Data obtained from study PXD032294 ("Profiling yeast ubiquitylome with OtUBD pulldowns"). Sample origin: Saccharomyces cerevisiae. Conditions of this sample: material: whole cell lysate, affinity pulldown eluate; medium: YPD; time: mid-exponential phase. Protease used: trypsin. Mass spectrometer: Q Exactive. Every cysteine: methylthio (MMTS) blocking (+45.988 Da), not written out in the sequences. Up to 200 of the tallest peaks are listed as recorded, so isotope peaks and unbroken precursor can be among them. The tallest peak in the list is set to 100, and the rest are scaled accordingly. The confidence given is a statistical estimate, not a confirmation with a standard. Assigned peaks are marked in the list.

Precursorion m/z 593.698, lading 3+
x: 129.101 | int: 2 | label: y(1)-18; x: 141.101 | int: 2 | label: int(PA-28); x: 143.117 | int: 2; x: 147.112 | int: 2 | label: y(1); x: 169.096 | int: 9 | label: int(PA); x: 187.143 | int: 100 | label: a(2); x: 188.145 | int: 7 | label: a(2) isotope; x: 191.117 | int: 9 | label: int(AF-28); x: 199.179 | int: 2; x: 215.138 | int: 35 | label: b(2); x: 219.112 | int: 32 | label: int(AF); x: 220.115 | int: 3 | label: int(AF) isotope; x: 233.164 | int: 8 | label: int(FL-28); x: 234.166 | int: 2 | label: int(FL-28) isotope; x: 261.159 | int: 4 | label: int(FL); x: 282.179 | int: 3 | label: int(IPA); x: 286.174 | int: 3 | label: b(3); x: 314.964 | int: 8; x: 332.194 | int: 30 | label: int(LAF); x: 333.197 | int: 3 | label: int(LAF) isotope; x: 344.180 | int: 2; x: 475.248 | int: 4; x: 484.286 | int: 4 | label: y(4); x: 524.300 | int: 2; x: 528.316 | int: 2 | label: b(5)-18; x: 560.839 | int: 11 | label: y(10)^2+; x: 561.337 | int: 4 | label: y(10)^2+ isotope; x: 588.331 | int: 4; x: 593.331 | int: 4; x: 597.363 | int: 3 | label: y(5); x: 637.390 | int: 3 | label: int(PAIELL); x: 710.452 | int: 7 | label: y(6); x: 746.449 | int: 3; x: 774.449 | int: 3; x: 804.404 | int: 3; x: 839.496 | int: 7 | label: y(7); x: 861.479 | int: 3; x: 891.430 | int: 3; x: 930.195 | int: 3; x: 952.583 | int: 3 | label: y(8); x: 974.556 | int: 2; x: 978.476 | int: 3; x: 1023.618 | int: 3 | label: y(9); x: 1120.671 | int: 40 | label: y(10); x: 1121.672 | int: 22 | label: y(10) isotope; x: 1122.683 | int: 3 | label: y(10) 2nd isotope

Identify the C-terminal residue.
Lysine (K).

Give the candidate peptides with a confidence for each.
TLAFLIPAIELLHSLK
Confidence: 0.99

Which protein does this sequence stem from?
ATP-dependent RNA helicase HAS1 (HAS1, Q03532), residues 93 to 108.